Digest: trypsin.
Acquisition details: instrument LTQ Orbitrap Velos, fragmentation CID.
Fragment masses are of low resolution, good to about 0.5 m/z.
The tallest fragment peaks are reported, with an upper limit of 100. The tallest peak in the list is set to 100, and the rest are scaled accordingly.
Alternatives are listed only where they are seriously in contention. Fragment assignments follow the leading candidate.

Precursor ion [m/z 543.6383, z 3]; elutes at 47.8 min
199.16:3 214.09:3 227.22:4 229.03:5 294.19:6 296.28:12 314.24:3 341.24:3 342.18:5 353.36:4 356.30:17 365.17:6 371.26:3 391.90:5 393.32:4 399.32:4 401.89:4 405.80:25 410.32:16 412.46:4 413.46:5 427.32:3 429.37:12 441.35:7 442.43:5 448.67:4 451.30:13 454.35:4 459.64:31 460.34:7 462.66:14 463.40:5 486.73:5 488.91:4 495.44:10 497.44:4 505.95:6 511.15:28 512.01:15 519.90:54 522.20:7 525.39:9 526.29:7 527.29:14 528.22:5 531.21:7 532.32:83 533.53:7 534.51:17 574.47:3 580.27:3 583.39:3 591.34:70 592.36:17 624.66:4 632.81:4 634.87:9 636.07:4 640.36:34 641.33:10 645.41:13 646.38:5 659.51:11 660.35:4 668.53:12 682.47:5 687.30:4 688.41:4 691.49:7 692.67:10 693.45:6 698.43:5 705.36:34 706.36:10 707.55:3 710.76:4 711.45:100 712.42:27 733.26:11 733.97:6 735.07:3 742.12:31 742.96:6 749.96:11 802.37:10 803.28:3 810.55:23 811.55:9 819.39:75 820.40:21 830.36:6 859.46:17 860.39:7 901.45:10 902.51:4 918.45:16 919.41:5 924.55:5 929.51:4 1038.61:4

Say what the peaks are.
y2 294.19, y5^2 296.28, b3 341.24, b7^2 356.30, y3 365.17, b8^2 405.80, y7^2 410.32, y8^2 459.64, b9^2 462.66, y9^2 495.44, b10^2 519.90, b5 527.29, b5 13C 528.22, y5 591.34, y5 13C 592.36, b12^2 632.81, b6 640.36, b6 13C 641.33, b13-H2O^2 659.51, b13^2 668.53, y6-H2O 687.30, y6 705.36, y6 13C 706.36, b7 711.45, b7 13C 712.42, b14^2 742.12, y7-NH3 802.37, y7-NH3 13C 803.28, b8 810.55, b8 13C 811.55, y7 819.39, y7 13C 820.40, y8-NH3 901.45, y8-NH3 13C 902.51, y8 918.45, y8 13C 919.41, b9 924.55, b10 1038.61

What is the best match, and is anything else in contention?
KVLADLAVNNPEAFK [confident, 99%]

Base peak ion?
The peak at m/z 711.45 is the ion b7, which here means the first 7 residues (KVLADLA), charge 1+.

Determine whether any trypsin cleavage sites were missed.
After K1; 1 in total.

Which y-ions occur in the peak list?
y2, y3, y5, y6, y7, y8 and y9.